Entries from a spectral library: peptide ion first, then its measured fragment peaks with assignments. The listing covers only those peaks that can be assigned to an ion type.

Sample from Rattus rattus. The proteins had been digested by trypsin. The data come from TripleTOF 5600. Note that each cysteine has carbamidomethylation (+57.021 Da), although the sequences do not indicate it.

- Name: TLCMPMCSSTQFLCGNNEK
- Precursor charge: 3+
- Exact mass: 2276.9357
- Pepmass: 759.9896
M/Z	Relative	assignment
120.08	78	F immonium
187.14	157	a2
215.14	95	b2
264.08	44	internal CM-CO
292.08	60	internal CM
361.15	49	y6(2+)
373.17	44	y3-NH3
375.17	332	b3
389.13	122	internal CMP
390.20	98	y3
417.70	54	y7(2+)
476.16	58	internal PMCS
478.22	49	a4
491.23	61	y8(2+)
504.25	69	y4
506.21	217	b4
561.27	372	y5
603.27	58	b5
704.27	128	y6-NH3
721.30	999	y6
734.30	56	b6
753.99	50	parent-H2O(3+)
754.32	101	parent-NH3(3+)
834.39	667	y7
886.89	239	y15(2+)
894.33	78	b7
952.40	69	y16(2+)
981.39	49	b8
981.46	505	y8
1032.42	71	y17(2+)
1092.49	44	y9-NH3
1109.51	107	y9
1297.52	132	b11
1444.59	69	b12
Match confidence: 0.99

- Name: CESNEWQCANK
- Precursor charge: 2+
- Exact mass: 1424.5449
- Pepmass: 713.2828
M/Z	Relative	assignment
129.10	84	y1-H2O
133.04	117	a1
147.11	51	y1
159.09	48	W immonium
232.08	55	internal CA
244.13	66	y2-NH3
261.16	151	y2
262.09	419	a2
272.07	95	b2-H2O
290.08	558	b2
313.12	44	internal ESN-H2O
315.15	88	internal WQ
331.13	110	internal ESN
332.20	197	y3
359.10	70	b3-H2O
377.11	243	b3
473.15	61	b4-H2O
474.13	48	b4-NH3
475.20	69	y4-NH3
491.16	71	b4
492.22	664	y4
602.19	139	b5-H2O
603.17	151	b5-NH3
603.26	223	y5-NH3
620.21	68	b5
620.29	463	y5
788.28	65	b6-H2O
789.26	76	b6-NH3
806.29	116	b6
806.37	841	y6
916.33	56	b7-H2O
917.40	50	y7-H2O
934.35	164	b7
935.41	260	y7
1049.45	326	y8
1094.38	44	b8
1119.46	78	y9-NH3
1136.49	999	y9
1279.46	64	b10
Match confidence: 0.99